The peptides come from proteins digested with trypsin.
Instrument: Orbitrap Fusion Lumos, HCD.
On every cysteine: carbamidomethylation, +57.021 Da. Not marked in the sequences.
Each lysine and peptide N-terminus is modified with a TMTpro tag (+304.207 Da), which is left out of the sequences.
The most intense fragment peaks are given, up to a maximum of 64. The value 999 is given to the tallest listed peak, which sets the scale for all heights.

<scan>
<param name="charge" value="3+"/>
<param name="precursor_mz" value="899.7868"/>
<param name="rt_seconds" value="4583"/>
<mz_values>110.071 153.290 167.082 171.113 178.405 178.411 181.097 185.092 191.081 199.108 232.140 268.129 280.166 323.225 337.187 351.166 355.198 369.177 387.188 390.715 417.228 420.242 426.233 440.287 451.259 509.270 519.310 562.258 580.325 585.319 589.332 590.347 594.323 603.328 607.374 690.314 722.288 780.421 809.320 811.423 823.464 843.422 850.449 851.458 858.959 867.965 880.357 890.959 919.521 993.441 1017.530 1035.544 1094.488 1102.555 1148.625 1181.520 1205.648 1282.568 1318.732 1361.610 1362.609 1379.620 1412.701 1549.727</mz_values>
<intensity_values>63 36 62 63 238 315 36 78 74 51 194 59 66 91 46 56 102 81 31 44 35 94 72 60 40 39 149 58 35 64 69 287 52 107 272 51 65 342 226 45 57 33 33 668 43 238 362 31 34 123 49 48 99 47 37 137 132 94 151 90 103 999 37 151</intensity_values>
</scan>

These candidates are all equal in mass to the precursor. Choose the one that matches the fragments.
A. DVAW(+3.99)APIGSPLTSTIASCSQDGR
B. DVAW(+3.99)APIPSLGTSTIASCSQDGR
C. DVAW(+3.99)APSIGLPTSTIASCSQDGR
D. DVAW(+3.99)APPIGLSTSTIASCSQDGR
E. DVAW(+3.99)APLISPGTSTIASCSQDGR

Option: C; peptide: DVAW(+3.99)APSIGLPTSTIASCSQDGR. The matched b and y ions number 15 for A, 14 for B, 21 for C, 14 for D and 14 for E.

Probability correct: 90%
Explained peaks:
int(PS-H2O) 167.082
int(VA) 171.113
int(PT-H2O) 181.097
int(PS) 185.092
int(PT) 199.108
y2 232.140
int(PSIG) 355.198
int(PTST) 387.188
b1 420.242
b2 519.310
y5 562.258
b3 590.347
y13^2 690.314
y6 722.288
b4 780.421
y7 809.320
a5 823.464
b5 851.458
y8 880.357
y9 993.441
b7-H2O 1017.530
b7 1035.544
y10 1094.488
b8 1148.625
y11 1181.520
b9 1205.648
y12 1282.568
b10 1318.732
y13-H2O 1361.610
y13-H2O iso1 1362.609
y13 1379.620
y15 1549.727